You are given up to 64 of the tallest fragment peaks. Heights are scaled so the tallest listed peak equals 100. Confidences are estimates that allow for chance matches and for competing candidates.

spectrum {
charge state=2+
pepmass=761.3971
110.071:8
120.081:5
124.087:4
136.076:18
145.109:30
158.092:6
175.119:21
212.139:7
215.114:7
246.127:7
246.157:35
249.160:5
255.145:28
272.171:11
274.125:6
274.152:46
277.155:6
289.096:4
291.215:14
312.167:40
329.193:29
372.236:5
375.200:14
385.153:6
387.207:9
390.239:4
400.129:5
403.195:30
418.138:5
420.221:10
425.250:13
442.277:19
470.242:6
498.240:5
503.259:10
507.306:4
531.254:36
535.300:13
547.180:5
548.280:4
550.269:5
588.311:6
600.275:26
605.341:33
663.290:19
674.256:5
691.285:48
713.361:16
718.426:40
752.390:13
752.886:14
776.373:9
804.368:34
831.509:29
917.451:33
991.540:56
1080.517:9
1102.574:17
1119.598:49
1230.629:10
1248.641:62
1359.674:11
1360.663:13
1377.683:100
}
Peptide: [iTRAQ4plex]-EEQC[Carbamidomethyl]ILYLGPR
P(correct): 0.99
Modified residues: an iTRAQ 4-plex tag on the N-terminus and carbamidomethylation on C4; Calculated mass: 1520.7779 Da; Precursor error: +1.1 ppm; Bonds covered: 10 of 10; Order not fixed by the main ion series: none
Annotated peaks:
- 1248.641: y10
- 991.540: y8
- 1119.598: y9
- 691.285: b4
- 274.152: b1
- 312.167: y3-17
- 718.426: y6
- 531.254: b3
- 246.157: a1
- 804.368: b5
- 917.451: b6
- 605.341: y5
- 145.109: tag ion
- 403.195: b2
- 831.509: y7
- 329.193: y3
- 255.145: y2-17
- 175.119: y1
- 442.277: y4
- 663.290: a4
- 136.076: Y immonium
- 1102.574: y9-17
- 375.200: a2
- 752.886: parent-17^2
- 752.390: parent-18^2
- 425.250: y4-17
- 272.171: y2
- 503.259: a3
- 1230.629: y10-18
- 387.207: internal-C[Carbamidomethyl]IL
- 1080.517: b7
- 776.373: a5
- 277.155: internal-LY
- 588.311: y5-17
- 158.092: y1-17
- 400.129: internal-EQC[Carbamidomethyl]-18
- 418.138: internal-EQC[Carbamidomethyl]
- 674.256: b4-17
- 550.269: internal-C[Carbamidomethyl]ILY
- 249.160: internal-LY-28
- 289.096: internal-QC[Carbamidomethyl]
- 390.239: internal-ILY

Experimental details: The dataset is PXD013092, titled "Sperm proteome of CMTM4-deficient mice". Origin (species): Mus musculus. The digest was prepared with trypsin. Source instrument: Q Exactive.